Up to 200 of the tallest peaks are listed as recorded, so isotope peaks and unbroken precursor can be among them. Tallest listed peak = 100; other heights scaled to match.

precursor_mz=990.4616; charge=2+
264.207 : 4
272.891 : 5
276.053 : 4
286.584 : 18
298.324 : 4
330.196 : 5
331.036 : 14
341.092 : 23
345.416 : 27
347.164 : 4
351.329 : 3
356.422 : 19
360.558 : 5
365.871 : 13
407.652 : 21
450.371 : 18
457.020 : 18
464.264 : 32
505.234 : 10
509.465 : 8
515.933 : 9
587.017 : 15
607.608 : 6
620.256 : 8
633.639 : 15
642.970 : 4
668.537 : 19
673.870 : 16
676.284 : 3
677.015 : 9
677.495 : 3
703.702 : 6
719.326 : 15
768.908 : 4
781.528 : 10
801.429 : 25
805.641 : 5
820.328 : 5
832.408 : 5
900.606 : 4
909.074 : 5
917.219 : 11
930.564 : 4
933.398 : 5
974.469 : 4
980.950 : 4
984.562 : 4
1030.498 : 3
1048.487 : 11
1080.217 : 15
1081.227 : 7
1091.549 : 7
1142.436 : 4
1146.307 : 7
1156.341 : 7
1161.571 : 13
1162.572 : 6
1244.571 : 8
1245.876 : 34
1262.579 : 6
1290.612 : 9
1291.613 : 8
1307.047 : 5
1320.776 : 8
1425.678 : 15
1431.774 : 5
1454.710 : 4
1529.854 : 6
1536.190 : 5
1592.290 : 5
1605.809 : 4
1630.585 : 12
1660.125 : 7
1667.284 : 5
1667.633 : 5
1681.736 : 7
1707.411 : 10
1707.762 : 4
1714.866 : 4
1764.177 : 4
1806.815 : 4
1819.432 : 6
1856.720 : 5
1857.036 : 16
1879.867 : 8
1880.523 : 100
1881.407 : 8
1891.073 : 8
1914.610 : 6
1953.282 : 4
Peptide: EFNDALELDTIVN[+0.9840]ASGDR
Confidence: highly likely
PTMs: deamidation on N13 | Formula: C83H130N22O34 | Error: -1.7 ppm | Intensity explained: 11% | Bonds covered: 8 of 17
Annotated peaks: [(347.164, "y3"), (505.234, "y5"), (620.256, "y6"), (719.326, "y7"), (832.408, "y8"), (1048.487, "y10"), (1161.571, "y11"), (1290.612, "y12"), (1244.571, "b11-NH3"), (1162.572, "y11 isotope"), (1291.613, "y12 isotope")]

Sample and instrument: The sample material stems from Bombyx mori. Proteogenomic reannotation of the silkworm genome using about 9.8 million mass spectra pooled from earlier proteomics analyses of many silkworm tissues (silk glands, gonads, head, brain, endocrine glands, hemolymph, fat body, embryo) of domestic silkworm and posterior silk gland of wild silkworm. Spectra were searched to find new genes, splice variants and corrected gene models. Cleaved with trypsin. MS/MS acquired on LTQ Orbitrap.